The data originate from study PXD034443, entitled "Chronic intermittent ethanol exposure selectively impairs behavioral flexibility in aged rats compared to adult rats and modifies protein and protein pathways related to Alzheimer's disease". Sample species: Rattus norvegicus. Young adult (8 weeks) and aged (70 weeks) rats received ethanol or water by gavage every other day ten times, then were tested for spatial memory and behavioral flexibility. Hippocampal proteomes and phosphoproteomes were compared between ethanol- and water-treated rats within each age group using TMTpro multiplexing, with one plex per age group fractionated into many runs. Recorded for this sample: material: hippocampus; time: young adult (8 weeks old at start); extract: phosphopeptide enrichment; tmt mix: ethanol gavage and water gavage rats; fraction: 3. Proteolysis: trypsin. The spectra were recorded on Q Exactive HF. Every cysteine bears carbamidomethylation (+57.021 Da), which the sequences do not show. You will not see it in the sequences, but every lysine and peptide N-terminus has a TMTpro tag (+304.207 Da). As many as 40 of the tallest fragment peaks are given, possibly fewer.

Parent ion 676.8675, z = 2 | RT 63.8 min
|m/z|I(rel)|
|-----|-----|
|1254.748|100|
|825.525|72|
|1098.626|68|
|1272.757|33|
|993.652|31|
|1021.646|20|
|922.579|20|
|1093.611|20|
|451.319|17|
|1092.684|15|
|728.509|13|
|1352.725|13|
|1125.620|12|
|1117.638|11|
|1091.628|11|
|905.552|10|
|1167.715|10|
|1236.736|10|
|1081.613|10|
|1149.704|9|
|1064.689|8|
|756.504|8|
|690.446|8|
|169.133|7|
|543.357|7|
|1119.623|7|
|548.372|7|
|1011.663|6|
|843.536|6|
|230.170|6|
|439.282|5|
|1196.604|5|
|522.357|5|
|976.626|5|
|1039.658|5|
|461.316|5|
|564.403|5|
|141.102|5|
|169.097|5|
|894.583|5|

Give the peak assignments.
461.316  b1 +R
756.504  b4 +VPV
1119.623  b7 +S[Phospho]PV
543.357  b2-NH3
825.525  b5-H3PO4
922.579  b6-H3PO4
1021.646  b7-H3PO4
1092.684  b8-H3PO4
1149.704  b9-H3PO4
728.509  a4
1091.628  a7
1352.725  precursor

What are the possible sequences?
RVPVS[Phospho]PVAGS
Assignment confidence: 85%
Competing matches: RVPVSPVAGS[Phospho] [10%]